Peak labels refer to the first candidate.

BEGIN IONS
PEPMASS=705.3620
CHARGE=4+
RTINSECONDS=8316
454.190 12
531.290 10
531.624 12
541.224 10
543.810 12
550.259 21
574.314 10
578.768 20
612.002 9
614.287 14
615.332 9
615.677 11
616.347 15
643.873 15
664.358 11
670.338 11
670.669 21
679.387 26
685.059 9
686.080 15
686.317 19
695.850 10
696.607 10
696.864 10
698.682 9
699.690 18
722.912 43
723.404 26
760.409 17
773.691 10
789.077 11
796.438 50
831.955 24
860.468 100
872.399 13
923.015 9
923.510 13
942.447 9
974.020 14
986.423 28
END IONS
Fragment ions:
860.468	y16 2+
796.438	y14 2+
722.912	y13 2+
986.423	b10
679.387	y12 2+
831.955	y15 2+
643.873	y11 2+
974.020	y18 2+
543.810	y9 2+
531.624	y14 3+ iso1
454.190	b5
789.077	y22 3+
541.224	b6
531.290	y14 3+
First choice: PSGPDSPYANLGAFSASLFAPSKPQRR - 90%
Modifications: none; Formula: C126H192N36O38; Share of listed intensity explained: 51%; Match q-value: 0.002; Species: Mus musculus; Precursor neutral mass: 2817.419 Da

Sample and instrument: In terms of species, the sample is from Mus musculus. The digest was prepared with trypsin. Spectra were recorded on LTQ Orbitrap Elite using CID fragmentation.